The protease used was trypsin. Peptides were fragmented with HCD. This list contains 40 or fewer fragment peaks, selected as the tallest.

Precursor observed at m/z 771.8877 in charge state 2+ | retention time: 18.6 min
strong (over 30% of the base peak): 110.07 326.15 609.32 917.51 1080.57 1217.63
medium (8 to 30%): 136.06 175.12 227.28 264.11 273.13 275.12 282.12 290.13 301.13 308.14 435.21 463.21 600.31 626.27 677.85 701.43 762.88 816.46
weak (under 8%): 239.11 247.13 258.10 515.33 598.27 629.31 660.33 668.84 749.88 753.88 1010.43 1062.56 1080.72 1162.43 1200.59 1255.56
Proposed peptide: STHHYTDSVGGILR 99%
Elemental formula: C66H103N21O22
Theoretical neutral mass: 1541.7587 Da
Precursor mass error: +1.4 ppm
Intensity explained: 84%
Backbone bonds with an ion: 9 of 13
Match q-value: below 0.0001
Residues the ladder does not order: S1-T2, S8-V9, G10-I12
Ion assignments:
175.12,y1+
515.33,y5+
701.43,y7+
816.46,y8+
917.51,y9+
1080.57,y10+
1217.63,y11+
609.32,y11++
677.85,y12++
326.15,b3+
463.21,b4+
626.27,b5+
1255.56,b12+
1062.56,y10-H2O+
600.31,y11-H2O++
668.84,y12-H2O++
308.14,b3-H2O+
1010.43,b9-H2O+
435.21,a4+
598.27,a5+
762.88,prec-H2O++
239.11,TH internal
247.13,HH-CO internal
273.13,HY-CO internal
275.12,HH internal
301.13,HY internal
110.07,immonium H